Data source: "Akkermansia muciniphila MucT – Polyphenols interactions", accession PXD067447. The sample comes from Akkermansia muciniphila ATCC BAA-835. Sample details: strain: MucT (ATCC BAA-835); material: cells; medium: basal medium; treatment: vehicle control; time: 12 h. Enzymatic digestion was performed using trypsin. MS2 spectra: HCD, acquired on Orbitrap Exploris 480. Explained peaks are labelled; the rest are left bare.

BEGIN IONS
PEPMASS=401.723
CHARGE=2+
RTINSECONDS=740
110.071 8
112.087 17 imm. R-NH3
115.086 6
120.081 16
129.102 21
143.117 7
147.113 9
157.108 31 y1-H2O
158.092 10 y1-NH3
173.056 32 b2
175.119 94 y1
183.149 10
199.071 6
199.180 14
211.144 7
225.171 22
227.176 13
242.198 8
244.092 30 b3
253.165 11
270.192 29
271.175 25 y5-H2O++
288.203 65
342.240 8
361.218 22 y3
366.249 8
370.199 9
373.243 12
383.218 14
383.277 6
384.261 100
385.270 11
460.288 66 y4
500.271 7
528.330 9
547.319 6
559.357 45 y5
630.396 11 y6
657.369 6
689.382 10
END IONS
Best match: DGAVVSVR, probability 90%
Mods: none
Chemical formula: C33H59N11O12
Matched intensity: 46%
Backbone bonds with an ion: 5 of 7
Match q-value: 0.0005
Source protein: ErfK/YbiS/YcfS/YnhG family protein (Amuc_1765, B2UMM7)
Residues: 41-48
Organism: Akkermansia muciniphila
Precursor neutral mass: 801.431 Da
Stretches of unproven order: D1-G2, S6-V7